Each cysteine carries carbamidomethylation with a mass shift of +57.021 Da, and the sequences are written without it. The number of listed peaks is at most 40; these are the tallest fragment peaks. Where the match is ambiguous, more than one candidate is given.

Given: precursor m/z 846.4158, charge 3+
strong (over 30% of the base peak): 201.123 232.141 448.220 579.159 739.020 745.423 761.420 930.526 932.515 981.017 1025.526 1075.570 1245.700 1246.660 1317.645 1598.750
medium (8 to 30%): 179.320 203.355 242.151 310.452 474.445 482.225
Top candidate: EMLNPTSAIM(+15.99)GMGLGSSVALITDGR - 50% / EMLNPTSAIMGM(+15.99)GLGSSVALITDGR - 35%
Protein: Dihydroxy-acid dehydratase (ilvD, B0MCE3)
Location: 441-465
Observed mass: 2536.226 Da
Assignments (top candidate):
ion	m/z
y(2)	232.141
y(4)	448.220
y(7)	745.423
y(11)	1075.570
y(13)	1245.700
y(21)^2	1025.526

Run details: The study's record names Anaerostipes caccae and Pseudoramibacter alactolyticus. Conditions of this sample: material: cells; time: mid-exponential phase. Enzyme used for proteolysis: trypsin. Recorded with HCD fragmentation (instrument: Q Exactive).